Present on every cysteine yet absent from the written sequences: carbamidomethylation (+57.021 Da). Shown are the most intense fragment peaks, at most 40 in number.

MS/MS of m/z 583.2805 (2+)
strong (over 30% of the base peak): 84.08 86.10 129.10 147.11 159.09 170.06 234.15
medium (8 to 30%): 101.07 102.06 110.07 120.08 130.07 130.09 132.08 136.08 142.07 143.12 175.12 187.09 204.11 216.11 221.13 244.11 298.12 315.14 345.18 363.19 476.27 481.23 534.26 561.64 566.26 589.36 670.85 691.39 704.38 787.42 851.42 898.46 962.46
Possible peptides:
1. WQM[+15.9949]DLIESK | 0.99
PTMs: oxidation on M3; Elemental formula: C51H80N12O17S; Calculated monoisotopic mass: 1164.5485 Da; Error: -1.8 ppm; Bonds covered: 7 of 8; Species: Ectocarpus siliculosus; Observed mass: 1164.546 Da
Annotated peaks: {"147.11": "y1", "234.15": "y2", "363.19": "y3", "476.27": "y4", "589.36": "y5", "704.38": "y6", "851.42": "y7", "315.14": "b2", "129.10": "y1-H2O", "130.09": "y1-NH3", "345.18": "y3-H2O", "787.42": "y7-CH4SO", "962.46": "y8-NH3", "481.23": "y8-H2O++", "298.12": "b2-NH3", "84.08": "imm. K-NH3", "86.10": "imm. L/I", "101.07": "imm. Q", "102.06": "imm. E", "159.09": "imm. W"}

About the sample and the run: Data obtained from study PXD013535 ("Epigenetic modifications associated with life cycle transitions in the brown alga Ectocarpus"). In terms of species, the sample is from Ectocarpus siliculosus. The sample: strain: Ec32; material: histones from isolated nuclei; extract: acid-extracted histones, SDS-PAGE gel band, protease digest. Proteolytic enzyme: trypsin. Mass spectrometer Q Exactive HF-X, fragmentation HCD.